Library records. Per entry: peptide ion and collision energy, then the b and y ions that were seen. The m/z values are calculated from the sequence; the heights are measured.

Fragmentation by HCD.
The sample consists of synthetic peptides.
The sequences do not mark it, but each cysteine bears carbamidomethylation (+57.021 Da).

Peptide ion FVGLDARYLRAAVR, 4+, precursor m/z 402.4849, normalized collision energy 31
```
(175.119,4) "y1"
(247.144,2) "b2"
(359.221,41) "y9+++"
(397.563,2) "y10+++"
(397.893,1) "b10+++"
(416.262,3) "y4"
(424.759,2) "y7++"
(435.258,2) "y11+++"
(454.265,100) "y12+++"
(487.288,41) "y13+++"
```

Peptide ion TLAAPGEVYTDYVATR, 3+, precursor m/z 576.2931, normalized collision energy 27
```
(175.119,5) "y1"
(215.139,76) "b2"
(286.176,42) "b3"
(347.204,46) "y3"
(357.213,18) "b4"
(446.272,53) "y4"
(609.336,49) "y5"
(640.330,42) "b7"
(685.833,100) "y12++"
(724.362,57) "y6"
(739.398,49) "b8"
(825.410,86) "y7"
(902.462,7) "b9"
(988.473,50) "y8"
(1087.542,9) "y9"
(1118.536,9) "b11"
```

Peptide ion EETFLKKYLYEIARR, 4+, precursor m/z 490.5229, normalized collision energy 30
```
(175.119,8) "y1"
(258.174,15) "y4++"
(259.092,5) "b2"
(322.696,5) "y5++"
(361.870,8) "y8+++"
(404.227,48) "y6++"
(404.568,12) "y9+++"
(447.266,32) "y10+++"
(460.769,58) "y7++"
(484.961,55) "y11+++"
(533.984,60) "y12+++"
(542.301,77) "y8++"
(567.666,100) "y13+++"
(606.348,55) "y9++"
(610.681,12) "y14+++"
(670.396,32) "y10++"
(726.938,25) "y11++"
```

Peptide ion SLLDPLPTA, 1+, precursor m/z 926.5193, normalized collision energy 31
```
(191.103,6) "y2"
(201.123,23) "b2"
(288.155,100) "y3"
(314.207,7) "b3"
(401.239,5) "y4"
(429.234,21) "b4"
(498.292,16) "y5"
(526.287,23) "b5"
(613.319,2) "y6"
(639.371,22) "b6"
```